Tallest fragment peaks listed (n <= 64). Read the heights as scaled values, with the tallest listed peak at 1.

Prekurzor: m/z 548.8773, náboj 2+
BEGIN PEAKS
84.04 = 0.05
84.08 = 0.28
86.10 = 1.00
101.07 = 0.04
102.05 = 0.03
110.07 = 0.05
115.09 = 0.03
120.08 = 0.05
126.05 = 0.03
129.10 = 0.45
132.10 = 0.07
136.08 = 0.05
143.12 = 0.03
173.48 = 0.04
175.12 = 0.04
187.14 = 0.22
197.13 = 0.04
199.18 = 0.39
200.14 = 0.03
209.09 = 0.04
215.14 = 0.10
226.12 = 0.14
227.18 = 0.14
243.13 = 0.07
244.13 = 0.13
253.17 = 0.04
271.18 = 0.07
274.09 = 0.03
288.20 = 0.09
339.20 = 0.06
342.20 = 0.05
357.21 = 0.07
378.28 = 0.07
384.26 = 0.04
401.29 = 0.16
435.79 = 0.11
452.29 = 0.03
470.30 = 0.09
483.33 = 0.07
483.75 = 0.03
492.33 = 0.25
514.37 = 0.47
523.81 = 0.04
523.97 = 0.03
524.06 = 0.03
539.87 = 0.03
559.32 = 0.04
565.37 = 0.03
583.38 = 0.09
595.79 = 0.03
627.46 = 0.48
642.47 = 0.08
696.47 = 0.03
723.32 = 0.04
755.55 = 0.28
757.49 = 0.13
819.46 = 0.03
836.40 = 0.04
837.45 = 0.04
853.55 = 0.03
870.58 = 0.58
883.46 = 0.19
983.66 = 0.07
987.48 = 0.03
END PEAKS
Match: LLDKLLIRL (0.99)
Mods: none; Chemical formula: C52H97N13O12; Theoretical neutral mass: 1095.7380 Da; Error: +1.9 ppm; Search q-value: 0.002; Protein match: Chromodomain-helicase-DNA-binding protein 1 (CHD1, O14646); Measured neutral mass: 1095.740 Da
Fragment annotation:
BEGIN PEAKS
84.04 = 0.05 = n/a
84.08 = 0.28 = immonium K-NH3
86.10 = 1.00 = immonium L/I
101.07 = 0.04 = n/a
102.05 = 0.03 = n/a
110.07 = 0.05 = n/a
115.09 = 0.03 = n/a
120.08 = 0.05 = n/a
126.05 = 0.03 = n/a
129.10 = 0.45 = n/a
132.10 = 0.07 = y1
136.08 = 0.05 = n/a
143.12 = 0.03 = n/a
173.48 = 0.04 = n/a
175.12 = 0.04 = n/a
187.14 = 0.22 = n/a
197.13 = 0.04 = n/a
199.18 = 0.39 = a2
200.14 = 0.03 = n/a
209.09 = 0.04 = n/a
215.14 = 0.10 = n/a
226.12 = 0.14 = n/a
227.18 = 0.14 = b2
243.13 = 0.07 = n/a
244.13 = 0.13 = internal DK
253.17 = 0.04 = n/a
271.18 = 0.07 = y2-NH3
274.09 = 0.03 = n/a
288.20 = 0.09 = y2
339.20 = 0.06 = n/a
342.20 = 0.05 = b3
357.21 = 0.07 = internal LDK
378.28 = 0.07 = y6(2+)
384.26 = 0.04 = y3-NH3
401.29 = 0.16 = y3
435.79 = 0.11 = y7(2+)
452.29 = 0.03 = b4-H2O
470.30 = 0.09 = b4
483.33 = 0.07 = b8(2+)
483.75 = 0.03 = n/a
492.33 = 0.25 = y8(2+)
514.37 = 0.47 = y4
523.81 = 0.04 = n/a
523.97 = 0.03 = n/a
524.06 = 0.03 = n/a
539.87 = 0.03 = p-H2O(2+)
559.32 = 0.04 = n/a
565.37 = 0.03 = b5-H2O
583.38 = 0.09 = b5
595.79 = 0.03 = n/a
627.46 = 0.48 = y5
642.47 = 0.08 = n/a
696.47 = 0.03 = b6
723.32 = 0.04 = n/a
755.55 = 0.28 = y6
757.49 = 0.13 = n/a
819.46 = 0.03 = n/a
836.40 = 0.04 = n/a
837.45 = 0.04 = n/a
853.55 = 0.03 = y7-NH3
870.58 = 0.58 = y7
883.46 = 0.19 = n/a
983.66 = 0.07 = y8
987.48 = 0.03 = n/a
END PEAKS

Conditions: Organism(s): Homo sapiens. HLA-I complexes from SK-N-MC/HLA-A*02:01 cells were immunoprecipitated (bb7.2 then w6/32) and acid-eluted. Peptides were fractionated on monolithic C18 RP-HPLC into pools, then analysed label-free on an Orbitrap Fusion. Sample conditions: run type: fraction series; strain: SK-N-MC expressing HLA-A*02:01; material: cells; health: Ewing sarcoma; treatment: interferon gamma; dose: 100 IU/mL; time: 24 h; extract: HLA class I peptides (bb7.2 immunoprecipitation); fraction: 6. The analysis was done without digesting the sample with a protease. Fragment spectra were generated by HCD and measured on Orbitrap Fusion.